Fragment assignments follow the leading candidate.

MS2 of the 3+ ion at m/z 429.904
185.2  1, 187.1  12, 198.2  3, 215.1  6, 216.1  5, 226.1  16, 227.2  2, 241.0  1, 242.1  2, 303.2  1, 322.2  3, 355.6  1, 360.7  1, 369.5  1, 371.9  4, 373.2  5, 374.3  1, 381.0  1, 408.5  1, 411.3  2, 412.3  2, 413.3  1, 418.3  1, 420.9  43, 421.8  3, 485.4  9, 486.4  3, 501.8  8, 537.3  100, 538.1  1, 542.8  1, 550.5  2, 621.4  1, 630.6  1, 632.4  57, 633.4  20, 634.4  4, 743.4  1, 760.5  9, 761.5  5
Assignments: -
Best candidate: not identified
Precursor neutral mass: 1286.690 Da

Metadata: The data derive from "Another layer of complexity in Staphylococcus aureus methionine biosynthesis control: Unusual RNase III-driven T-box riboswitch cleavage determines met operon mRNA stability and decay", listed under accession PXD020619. Taxonomy: Staphylococcus aureus subsp. aureus str. Newman. Digestion of the proteins employed trypsin. Fragmentation = CID. MS2 resolution: low (0.5 m/z tolerance).